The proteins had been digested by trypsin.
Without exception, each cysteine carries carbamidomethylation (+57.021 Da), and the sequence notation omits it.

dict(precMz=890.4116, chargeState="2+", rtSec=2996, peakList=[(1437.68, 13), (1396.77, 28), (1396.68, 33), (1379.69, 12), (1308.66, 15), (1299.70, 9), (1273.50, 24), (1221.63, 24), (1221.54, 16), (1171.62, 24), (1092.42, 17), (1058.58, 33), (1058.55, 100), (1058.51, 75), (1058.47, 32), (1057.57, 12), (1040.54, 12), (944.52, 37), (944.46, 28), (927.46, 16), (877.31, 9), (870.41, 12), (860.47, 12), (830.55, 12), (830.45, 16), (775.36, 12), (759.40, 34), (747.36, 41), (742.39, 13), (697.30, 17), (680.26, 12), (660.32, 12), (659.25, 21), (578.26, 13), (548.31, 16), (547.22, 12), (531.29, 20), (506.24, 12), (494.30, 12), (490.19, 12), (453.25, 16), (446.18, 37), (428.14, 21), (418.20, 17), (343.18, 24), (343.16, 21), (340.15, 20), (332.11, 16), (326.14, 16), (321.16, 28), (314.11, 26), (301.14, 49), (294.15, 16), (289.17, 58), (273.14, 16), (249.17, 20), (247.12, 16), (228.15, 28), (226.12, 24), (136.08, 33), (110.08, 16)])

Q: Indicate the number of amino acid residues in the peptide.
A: 15 residues in total.

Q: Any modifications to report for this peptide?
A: No, none.

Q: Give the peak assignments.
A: 289.17 is y2; 326.14 is b3-NH3; 332.11 is int DES; 343.16 is b3; 418.20 is y3; 660.32 is y5; 747.36 is y6; 860.47 is y7; 944.46 is y8-NH3; 1040.54 is y9-H2O; 1058.55 is y9; 1221.63 is y10; 1308.66 is y11; 1437.68 is y12

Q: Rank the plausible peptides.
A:
#1 LNDESYPTISLEENR, probability 0.99
Likely also present: HYYTDQSSQYPQNLNAPNPLYR, 3+, precursor 890.41. Ions: 548.31 is y4; 680.26 is b5; 830.45 is y7; 1057.57 is y9; 1171.62 is y10; 1273.50 is b10